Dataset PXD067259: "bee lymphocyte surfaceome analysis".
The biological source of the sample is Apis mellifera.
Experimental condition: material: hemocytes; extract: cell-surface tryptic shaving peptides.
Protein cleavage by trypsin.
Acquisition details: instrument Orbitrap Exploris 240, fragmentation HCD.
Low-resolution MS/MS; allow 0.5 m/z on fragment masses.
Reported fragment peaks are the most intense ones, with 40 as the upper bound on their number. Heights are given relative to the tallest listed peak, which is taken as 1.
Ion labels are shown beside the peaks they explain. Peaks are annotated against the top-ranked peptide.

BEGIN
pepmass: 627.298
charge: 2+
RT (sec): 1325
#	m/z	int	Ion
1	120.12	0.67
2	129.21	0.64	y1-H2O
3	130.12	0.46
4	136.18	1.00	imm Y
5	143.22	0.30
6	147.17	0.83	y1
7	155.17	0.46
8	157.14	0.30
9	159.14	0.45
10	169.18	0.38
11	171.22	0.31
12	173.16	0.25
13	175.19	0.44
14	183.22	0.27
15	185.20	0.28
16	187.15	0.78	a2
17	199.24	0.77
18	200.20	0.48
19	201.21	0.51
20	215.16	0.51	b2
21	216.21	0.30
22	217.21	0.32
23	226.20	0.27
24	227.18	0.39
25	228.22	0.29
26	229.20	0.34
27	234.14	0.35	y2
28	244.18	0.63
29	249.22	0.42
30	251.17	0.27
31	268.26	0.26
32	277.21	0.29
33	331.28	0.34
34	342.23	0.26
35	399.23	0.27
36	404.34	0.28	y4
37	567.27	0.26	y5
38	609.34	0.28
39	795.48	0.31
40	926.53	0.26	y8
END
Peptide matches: {"VDLDEDYGLSK": "confident, 99%"}
Theoretical neutral mass: 1252.5823 Da; Explained intensity: 30%; Source protein: Fatty acid synthase (412815, A0A7M7H069); Taxon: Apis mellifera; Neutral mass: 1252.581 Da; Stretches of unproven order: V1-D2, D4-D6, G8-L9